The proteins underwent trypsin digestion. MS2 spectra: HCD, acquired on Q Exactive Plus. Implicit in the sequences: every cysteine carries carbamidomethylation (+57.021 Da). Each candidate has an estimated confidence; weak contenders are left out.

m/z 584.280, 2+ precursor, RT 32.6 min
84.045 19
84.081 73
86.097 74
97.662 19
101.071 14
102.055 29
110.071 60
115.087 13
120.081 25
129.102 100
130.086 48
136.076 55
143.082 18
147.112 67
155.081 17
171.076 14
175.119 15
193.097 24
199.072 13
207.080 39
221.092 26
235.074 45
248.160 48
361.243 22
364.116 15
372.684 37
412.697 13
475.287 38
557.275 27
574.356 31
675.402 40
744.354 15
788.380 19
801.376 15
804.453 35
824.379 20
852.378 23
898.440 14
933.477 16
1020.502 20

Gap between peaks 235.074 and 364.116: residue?
Delta = 129.042; match: glutamate (E) (residue mass 129.043).

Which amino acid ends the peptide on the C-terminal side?
That is lysine (K).

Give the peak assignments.
ion	m/z
y1	147.112
y2	248.160
y3	361.243
y4	475.287
y5	574.356
y6	675.402
y8	933.477
b2	235.074
b3	364.116
y1-H2O	129.102
y1-NH3	130.086
b2-CH4SO	171.076
a2	207.080
E-H2O immonium	84.045
K-NH3 immonium	84.081
L/I immonium	86.097
E immonium	102.055

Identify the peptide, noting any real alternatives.
M[Oxidation]SEETVNLTK
Reliability: 0.99

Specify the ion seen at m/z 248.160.
Ion y2 is the peak at m/z 248.160: the last 2 residues (TK), charge 1+.

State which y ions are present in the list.
y1, y2, y3, y4, y5, y6 and y8.

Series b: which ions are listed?
b2 and b3.